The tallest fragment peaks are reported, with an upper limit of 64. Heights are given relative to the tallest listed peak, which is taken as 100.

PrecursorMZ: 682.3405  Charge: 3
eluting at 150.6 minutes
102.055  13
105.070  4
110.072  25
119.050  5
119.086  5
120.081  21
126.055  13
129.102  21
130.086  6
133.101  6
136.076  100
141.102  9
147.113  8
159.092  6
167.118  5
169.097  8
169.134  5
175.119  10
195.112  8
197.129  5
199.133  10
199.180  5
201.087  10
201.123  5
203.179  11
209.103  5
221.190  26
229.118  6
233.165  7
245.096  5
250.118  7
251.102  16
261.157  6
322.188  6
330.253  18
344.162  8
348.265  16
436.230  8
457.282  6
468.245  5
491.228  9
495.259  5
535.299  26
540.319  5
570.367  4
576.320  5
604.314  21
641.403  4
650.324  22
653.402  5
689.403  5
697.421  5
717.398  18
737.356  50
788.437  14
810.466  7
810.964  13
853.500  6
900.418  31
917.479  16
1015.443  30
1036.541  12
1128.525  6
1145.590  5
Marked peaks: y1+ (175.119); y2+ (322.188); y3+ (436.230); y4+ (535.299); y5+ (650.324); y6+ (737.356); y7+ (900.418); y8+ (1015.443); y9+ (1128.525); b2+ (245.096); b3+ (344.162); b4+ (491.228); b5+ (604.314); b6+ (717.398); b7+ (788.437); b8+ (917.479); b10+ (1145.590); b5-CH4SO+ (540.319); b6-CH4SO+ (653.402); a5+ (576.320); a6+ (689.403); internal-PV-CO (169.134); internal-PV (197.129); internal-AE (201.087); internal-LD-CO (201.123); internal-LD (229.118); internal-FL-CO (233.165); internal-YS (251.102); internal-FL (261.157); internal-PVFL (457.282); internal-PVFLI (570.367); internal-PVFLIA (641.403); E immonium (102.055); F immonium (120.081); Y immonium (136.076)
Peptide: M[Oxidation]PVFLIAELDYSDVNFR - 99%
Modified residues: oxidation on M1
Molecular formula: C94H141N21O28S
Precursor mass error: +1.0 ppm
Explained intensity: 65%
Cleavages seen: 15 of 16
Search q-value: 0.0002
Measured neutral mass: 2044.000 Da

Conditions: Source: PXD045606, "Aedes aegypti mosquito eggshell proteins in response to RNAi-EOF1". The sample was obtained from Aedes aegypti aegypti. Aedes aegypti females were injected with dsRNA against eggshell organizing factor 1 (EOF1) or a firefly luciferase control, then blood fed. Eggshells from mature follicles were isolated and their proteins compared by proteomics to find proteins changed by EOF1 knockdown. Eggshells enriched by Dounce homogenization and filtration, extracted in 6 M guanidine HCl, ethanol precipitated, run 1 cm into SDS-PAGE gel, in-gel trypsin/LysC digestion, Q Exactive Plus nanoESI LC-MS/MS. Sample details: material: eggshell from mature ovarian follicles; extract: 6 M guanidine hydrochloride extraction, gel band; time: 4 days after blood meal. Digestion was done with trypsin. Note that the instrument was Q Exactive Plus.